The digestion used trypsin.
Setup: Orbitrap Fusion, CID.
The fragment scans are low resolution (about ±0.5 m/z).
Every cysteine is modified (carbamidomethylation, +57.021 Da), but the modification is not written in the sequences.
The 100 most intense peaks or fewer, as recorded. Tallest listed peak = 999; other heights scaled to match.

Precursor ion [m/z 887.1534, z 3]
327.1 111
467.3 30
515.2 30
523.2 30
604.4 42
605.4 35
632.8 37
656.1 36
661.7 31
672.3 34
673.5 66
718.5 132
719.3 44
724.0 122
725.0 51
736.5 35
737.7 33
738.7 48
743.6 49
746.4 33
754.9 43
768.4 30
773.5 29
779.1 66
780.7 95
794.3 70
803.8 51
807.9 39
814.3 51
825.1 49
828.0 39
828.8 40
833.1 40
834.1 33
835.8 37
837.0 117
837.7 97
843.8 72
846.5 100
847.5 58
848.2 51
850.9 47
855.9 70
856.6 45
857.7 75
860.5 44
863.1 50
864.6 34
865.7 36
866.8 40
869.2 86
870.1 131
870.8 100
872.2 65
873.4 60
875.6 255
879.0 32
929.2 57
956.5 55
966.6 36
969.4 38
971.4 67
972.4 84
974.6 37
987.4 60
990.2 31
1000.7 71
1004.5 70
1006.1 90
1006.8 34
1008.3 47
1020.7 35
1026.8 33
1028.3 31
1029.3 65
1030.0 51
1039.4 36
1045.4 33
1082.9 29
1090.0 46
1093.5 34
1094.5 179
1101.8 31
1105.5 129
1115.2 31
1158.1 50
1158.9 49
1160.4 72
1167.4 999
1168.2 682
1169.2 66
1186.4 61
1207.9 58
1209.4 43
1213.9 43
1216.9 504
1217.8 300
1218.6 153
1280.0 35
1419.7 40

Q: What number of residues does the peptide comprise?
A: 26 residues in total.

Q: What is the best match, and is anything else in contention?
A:
1. NLVFEGDLVLITKGDAGAQGGTNTLR, 99%

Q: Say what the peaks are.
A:
ion	m/z
b3	327.1
y5	604.4
y14 2+	673.5
y7	718.5
y7 iso1	719.3
y15 2+	724.0
y16 2+	780.7
y17 2+	837.0
y8	846.5
y8 iso1	847.5
y10	974.6
y23 2+	1167.4
b11	1213.9
y24 2+	1216.9

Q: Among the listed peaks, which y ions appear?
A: y5, y7, y8, y10, y14, y15, y16, y17, y23 and y24.

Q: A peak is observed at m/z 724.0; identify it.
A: The signal at m/z 724.0 corresponds to y15 2+, namely the last 15 residues (TKGDAGAQGGTNTLR), charge 2+.

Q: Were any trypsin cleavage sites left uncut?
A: The enzyme failed to cut after K13, giving a count of 1.

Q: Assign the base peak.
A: m/z 1167.4 = y23 2+; the last 23 residues (FEGDLVLITKGDAGAQGGTNTLR), charge 2+.